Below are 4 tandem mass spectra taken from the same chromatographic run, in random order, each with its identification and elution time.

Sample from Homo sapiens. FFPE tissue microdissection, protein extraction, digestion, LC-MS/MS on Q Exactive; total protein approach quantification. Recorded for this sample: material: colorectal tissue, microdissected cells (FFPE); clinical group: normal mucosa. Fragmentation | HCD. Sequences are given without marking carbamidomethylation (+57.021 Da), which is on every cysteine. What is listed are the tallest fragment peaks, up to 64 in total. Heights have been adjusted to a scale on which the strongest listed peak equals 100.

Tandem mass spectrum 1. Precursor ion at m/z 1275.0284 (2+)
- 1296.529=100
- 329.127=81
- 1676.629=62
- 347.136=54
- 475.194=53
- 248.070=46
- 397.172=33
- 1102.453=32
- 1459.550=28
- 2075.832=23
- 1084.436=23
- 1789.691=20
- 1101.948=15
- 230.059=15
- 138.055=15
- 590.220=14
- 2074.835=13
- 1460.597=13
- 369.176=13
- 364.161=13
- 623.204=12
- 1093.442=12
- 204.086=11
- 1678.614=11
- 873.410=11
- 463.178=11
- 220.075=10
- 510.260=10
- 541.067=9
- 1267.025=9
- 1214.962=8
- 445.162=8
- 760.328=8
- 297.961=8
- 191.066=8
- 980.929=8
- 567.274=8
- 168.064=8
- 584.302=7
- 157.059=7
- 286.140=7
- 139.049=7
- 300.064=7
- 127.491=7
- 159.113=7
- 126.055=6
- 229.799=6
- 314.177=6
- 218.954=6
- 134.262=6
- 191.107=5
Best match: CSVQN(deam)GLLGCYPDRFGTCQGSGD [0.99]
Marked peaks:
191.066 y2 +GD
463.178 y5 +QGS
623.204 y6 +C
1084.436 y10
1296.529 y12 +PD
1676.629 y15 +GCY
1789.691 y16 +L
2074.835 y19 +N(deam)GL
1101.948 y20²⁺ +Q
248.070 b2 +CS
347.136 b3 +V
475.194 b4 +Q
590.220 b5 +N(deam)
760.328 b7 +GL
873.410 b8 +L
445.162 y5-H2O
1093.442 y20-NH3²⁺
230.059 b2-H2O
329.127 b3-H2O
220.075 a2
286.140 internal-N(deam)GL
1102.453 y20²⁺ isotope
2075.832 y19 isotope
Eluted at 148.7 min

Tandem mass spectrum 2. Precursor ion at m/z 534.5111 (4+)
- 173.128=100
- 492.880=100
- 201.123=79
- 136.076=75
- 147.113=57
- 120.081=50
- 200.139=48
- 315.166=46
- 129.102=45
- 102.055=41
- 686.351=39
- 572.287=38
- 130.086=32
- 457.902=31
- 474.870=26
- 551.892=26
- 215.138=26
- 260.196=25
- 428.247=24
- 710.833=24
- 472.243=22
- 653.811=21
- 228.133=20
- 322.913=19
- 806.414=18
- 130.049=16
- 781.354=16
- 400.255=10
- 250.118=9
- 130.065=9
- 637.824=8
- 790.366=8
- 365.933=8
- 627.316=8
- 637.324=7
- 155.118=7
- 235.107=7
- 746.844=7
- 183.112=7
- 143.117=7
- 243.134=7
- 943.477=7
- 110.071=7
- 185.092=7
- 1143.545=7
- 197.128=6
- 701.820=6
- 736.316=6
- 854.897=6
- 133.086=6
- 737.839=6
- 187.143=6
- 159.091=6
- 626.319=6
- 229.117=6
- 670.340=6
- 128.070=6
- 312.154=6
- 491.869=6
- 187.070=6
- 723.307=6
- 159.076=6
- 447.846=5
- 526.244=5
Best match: SLNIESANYAEHWCSLLK [0.99]
Marked peaks:
147.113 y1 +K
260.196 y2 +L
187.143 y3²⁺ +L
806.414 y6 +WCS
943.477 y7 +H
472.243 y7²⁺
1143.545 y9 +AE
572.287 y9²⁺
653.811 y10²⁺ +Y
710.833 y11²⁺ +N
201.123 b2 +SL
315.166 b3 +N
428.247 b4 +I
129.102 y1-H2O
130.086 y1-NH3
701.820 y11-H2O²⁺
737.839 y12-NH3²⁺
781.354 y13-NH3²⁺
183.112 b2-H2O
626.319 b6-H2O
173.128 a2
400.255 a4
159.076 internal-SA
200.139 internal-LN-CO
215.138 internal-IE-CO
228.133 internal-LN
235.107 internal-YA
243.134 internal-IE
102.055 immonium E
110.071 immonium H
136.076 immonium Y
159.091 immonium W
Eluted at 176.1 min

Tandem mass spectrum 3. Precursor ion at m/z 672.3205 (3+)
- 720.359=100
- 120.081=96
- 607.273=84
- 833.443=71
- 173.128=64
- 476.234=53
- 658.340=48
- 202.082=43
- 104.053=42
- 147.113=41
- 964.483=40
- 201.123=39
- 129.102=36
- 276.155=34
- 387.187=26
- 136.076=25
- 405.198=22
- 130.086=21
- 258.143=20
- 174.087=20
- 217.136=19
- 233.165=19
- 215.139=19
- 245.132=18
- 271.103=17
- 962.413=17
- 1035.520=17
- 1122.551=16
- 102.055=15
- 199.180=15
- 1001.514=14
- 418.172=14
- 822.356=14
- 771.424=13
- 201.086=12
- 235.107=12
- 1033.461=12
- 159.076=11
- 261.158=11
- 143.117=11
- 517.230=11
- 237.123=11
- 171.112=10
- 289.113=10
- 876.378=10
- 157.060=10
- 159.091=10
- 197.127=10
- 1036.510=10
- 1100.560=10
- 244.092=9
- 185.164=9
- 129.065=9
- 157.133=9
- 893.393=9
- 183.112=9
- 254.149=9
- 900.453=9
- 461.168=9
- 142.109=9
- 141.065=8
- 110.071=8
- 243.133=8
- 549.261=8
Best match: NSSFLTDGASAMLIMAEEK [0.99]
Marked peaks:
147.113 y1 +K
276.155 y2 +E
405.198 y3 +E
476.234 y4 +A
607.273 y5 +M
720.359 y6 +I
833.443 y7 +L
964.483 y8 +M
1035.520 y9 +A
1122.551 y10 +S
202.082 b2 +NS
289.113 b3 +S
549.261 b5 +FL
822.356 b8 +TDG
893.393 b9 +A
129.102 y1-H2O
130.086 y1-NH3
258.143 y2-H2O
387.187 y3-H2O
271.103 b3-H2O
418.172 b4-H2O
876.378 b9-NH3
962.413 b10-H2O
1033.461 b11-H2O
174.087 a2
129.065 internal-GA
141.065 internal-AS-H2O
159.076 internal-AS
197.127 internal-LT-H2O
201.086 internal-AE
215.139 internal-LT
217.136 internal-ML-CO
233.165 internal-FL-CO
235.107 internal-SF
244.092 internal-DGA
245.132 internal-ML
261.158 internal-FL
461.168 internal-MAEE
102.055 immonium E
104.053 immonium M
120.081 immonium F
Eluted at 209.0 min

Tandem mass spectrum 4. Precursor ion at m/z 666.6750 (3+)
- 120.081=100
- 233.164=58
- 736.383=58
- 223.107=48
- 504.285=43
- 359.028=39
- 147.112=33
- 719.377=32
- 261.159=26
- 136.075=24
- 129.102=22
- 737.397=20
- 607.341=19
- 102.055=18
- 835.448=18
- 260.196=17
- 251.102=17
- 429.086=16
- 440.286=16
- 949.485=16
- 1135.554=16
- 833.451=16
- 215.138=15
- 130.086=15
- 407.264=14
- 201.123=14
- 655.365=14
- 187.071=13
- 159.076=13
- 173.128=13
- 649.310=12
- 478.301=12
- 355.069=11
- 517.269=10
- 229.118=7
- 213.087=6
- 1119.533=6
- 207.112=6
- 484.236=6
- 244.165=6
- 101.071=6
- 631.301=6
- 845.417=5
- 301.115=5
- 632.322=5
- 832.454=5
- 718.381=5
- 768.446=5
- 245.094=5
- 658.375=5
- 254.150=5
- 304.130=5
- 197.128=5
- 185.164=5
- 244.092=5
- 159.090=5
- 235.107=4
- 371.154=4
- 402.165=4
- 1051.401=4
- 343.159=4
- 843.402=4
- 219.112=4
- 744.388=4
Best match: FLETSALTGENVEEAFLK [0.99]
Marked peaks:
147.112 y1 +K
260.196 y2 +L
407.264 y3 +F
478.301 y4 +A
607.341 y5 +E
736.383 y6 +E
835.448 y7 +V
949.485 y8 +N
1135.554 y10 +GE
261.159 b2 +FL
649.310 b6
129.102 y1-H2O
130.086 y1-NH3
718.381 y6-H2O
631.301 b6-H2O
744.388 b7-H2O
233.164 a2
159.076 internal-SA
187.071 internal-GE
197.128 internal-LT-H2O
201.123 internal-VE-CO
215.138 internal-LT
219.112 internal-AF
229.118 internal-VE
244.092 internal-EN
301.115 internal-GEN
343.159 internal-ENV
102.055 immonium E
120.081 immonium F
Eluted at 199.1 min